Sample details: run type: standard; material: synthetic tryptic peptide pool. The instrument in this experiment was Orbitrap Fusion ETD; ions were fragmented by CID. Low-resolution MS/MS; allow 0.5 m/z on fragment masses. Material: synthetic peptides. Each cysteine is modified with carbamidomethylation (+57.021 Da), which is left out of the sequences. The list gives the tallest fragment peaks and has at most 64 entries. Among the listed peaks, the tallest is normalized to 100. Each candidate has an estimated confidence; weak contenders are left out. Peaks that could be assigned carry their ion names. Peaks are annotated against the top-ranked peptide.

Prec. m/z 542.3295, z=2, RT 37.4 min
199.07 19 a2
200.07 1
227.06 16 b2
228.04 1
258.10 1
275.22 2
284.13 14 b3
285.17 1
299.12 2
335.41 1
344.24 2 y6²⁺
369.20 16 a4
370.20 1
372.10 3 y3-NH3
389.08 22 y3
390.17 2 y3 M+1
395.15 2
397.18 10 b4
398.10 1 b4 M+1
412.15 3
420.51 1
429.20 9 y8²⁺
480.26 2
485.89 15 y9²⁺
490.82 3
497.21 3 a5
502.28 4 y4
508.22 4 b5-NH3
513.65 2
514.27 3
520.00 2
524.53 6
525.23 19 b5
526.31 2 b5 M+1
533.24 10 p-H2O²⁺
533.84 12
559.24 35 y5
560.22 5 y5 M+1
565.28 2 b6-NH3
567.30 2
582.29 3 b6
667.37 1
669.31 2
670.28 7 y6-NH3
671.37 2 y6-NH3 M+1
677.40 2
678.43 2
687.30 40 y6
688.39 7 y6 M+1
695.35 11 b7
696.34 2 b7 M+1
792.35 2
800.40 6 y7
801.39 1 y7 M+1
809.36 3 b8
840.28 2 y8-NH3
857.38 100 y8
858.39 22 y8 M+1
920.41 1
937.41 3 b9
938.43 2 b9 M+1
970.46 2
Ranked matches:
1. LLGLQGLNQK, high, 99%
Mods: none
Molecular formula: C48H86N14O14
Theoretical neutral mass: 1082.6448 Da
Error: -0.3 ppm
Bonds covered: 9 of 9
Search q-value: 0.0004
Peptide ends: one end was not made by the enzyme
Order not fixed by the main ion series: none